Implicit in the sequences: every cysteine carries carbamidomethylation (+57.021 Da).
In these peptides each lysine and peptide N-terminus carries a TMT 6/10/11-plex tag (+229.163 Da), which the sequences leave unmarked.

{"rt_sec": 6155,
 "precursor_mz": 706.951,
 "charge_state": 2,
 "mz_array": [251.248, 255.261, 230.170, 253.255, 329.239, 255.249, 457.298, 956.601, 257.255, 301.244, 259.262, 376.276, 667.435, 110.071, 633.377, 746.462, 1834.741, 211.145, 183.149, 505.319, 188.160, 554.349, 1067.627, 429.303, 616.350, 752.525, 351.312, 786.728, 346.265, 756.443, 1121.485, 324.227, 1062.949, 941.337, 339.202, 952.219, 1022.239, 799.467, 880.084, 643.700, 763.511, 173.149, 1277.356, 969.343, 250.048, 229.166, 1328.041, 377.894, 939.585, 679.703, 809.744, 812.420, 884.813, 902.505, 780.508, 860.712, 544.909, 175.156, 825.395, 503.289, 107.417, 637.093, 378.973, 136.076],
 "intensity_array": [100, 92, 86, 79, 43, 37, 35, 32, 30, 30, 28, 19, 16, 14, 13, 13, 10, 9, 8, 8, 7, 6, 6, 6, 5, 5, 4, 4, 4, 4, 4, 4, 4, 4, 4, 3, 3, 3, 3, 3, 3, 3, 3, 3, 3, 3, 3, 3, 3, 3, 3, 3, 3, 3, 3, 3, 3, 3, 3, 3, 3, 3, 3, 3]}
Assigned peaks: {"whole tag": 230.170, "a1": 301.244, "int(PLL)": 324.227, "b1": 329.239, "int(QPL)": 339.202, "y1": 376.276, "a2": 429.303, "b2": 457.298, "y2": 505.319, "b3": 554.349, "y3-NH3": 616.350, "y3": 633.377, "b4": 667.435, "y4": 746.462, "y6": 956.601, "y7-NH3": 1067.627}
Proposed peptides:
1. VQPLLQEK (confidence 0.98)
Mods: only the fixed ones; Elemental formula: C59[13C]8H115N13[15N]2O17; Intensity explained: 38%; Source protein: Prefoldin alpha subunit (MGAL_10B011075, A0A8B6E471); Location: 118-125; Species: Mytilus galloprovincialis; Neutral mass: 1411.887 Da; Order not fixed by the main ion series: none

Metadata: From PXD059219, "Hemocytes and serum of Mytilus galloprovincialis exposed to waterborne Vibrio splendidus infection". The sample was sourced from Mytilus galloprovincialis. Proteins were digested with trypsin. The instrument in this experiment was LTQ Orbitrap Elite.